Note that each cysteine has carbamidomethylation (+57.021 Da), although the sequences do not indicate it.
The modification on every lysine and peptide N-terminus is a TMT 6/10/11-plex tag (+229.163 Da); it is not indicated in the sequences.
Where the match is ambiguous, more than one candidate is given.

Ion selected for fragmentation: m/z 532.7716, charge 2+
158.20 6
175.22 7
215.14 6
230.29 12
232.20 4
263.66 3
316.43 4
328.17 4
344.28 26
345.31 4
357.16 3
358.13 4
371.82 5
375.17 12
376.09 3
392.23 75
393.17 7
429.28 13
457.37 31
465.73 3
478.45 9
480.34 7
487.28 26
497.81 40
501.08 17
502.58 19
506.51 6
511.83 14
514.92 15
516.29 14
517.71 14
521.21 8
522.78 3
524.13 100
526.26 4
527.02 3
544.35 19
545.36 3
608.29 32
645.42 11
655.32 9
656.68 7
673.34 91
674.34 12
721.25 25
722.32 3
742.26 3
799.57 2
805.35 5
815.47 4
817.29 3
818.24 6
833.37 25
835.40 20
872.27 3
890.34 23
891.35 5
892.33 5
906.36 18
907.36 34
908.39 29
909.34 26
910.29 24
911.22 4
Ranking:
  NISECGR - confident
Mods: only the fixed ones; Formula: C39[13C]4H74N13[15N]O15S; Theoretical neutral mass: 1063.5283 Da; Bond coverage: 6 of 6; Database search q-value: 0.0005; Protein: Histone-lysine N-methyltransferase EHMT1 (Ehmt1, Q5DW34); Residues: 238-244; Stretches of unproven order: none
Peak assignments: 175.22 -> y1 +R, 232.20 -> y2 +G, 392.23 -> y3 +C, 521.21 -> y4 +E, 608.29 -> y5 +S, 721.25 -> y6 +I, 344.28 -> b1 +N, 457.37 -> b2 +I, 544.35 -> b3 +S, 673.34 -> b4 +E, 833.37 -> b5 +C, 890.34 -> b6 +G, 158.20 -> y1-NH3, 215.14 -> y2-NH3, 375.17 -> y3-NH3, 526.26 -> b3-H2O, 655.32 -> b4-H2O, 815.47 -> b5-H2O, 429.28 -> a2, 516.29 -> a3, 645.42 -> a4, 524.13 -> prec-H2O(2+), 376.09 -> y3-NH3 isotope, 393.17 -> y3 isotope, 545.36 -> b3 isotope, 674.34 -> b4 isotope, 722.32 -> y6 isotope, 891.35 -> b6 isotope

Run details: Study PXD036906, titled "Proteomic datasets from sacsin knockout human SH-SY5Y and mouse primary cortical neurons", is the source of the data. The sample comes from Mus musculus. Protein cleavage by trypsin. Note that fragmentation was by CID. Fragment masses are of low resolution, good to about 0.5 m/z.